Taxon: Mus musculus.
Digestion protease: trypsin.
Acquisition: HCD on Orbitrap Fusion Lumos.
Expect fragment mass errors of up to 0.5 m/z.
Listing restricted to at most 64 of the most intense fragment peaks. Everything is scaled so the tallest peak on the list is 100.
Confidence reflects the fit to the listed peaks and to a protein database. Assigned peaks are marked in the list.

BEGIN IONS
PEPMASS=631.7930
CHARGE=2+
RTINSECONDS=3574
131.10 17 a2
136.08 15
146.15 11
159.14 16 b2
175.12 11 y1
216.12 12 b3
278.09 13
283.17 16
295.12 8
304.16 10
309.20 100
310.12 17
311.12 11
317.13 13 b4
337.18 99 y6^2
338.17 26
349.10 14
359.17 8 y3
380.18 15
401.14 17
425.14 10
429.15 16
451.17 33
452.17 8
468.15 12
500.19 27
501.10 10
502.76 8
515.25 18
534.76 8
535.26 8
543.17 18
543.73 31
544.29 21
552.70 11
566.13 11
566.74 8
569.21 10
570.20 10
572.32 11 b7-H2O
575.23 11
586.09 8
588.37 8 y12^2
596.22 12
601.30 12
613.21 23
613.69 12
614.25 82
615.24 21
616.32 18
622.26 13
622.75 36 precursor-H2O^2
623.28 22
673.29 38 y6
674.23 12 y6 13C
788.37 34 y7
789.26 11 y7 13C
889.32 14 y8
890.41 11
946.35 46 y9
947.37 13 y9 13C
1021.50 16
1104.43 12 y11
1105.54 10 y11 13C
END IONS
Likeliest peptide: SAGTGTDGPC(+57.02)ALR
Confidence in the match: 99%
Modifications: carbamidomethylation on C10 | Elemental formula: C49H83N17O20S | Monoisotopic mass: 1261.5721 Da | Precursor error: -0.5 ppm | Matched intensity: 34% | Bond coverage: 9 of 12 | Protein: Muellerian-inhibiting factor (Amh, P27106) | Position in protein: 447-459 | Organism: Mus musculus | Neutral mass: 1261.571 Da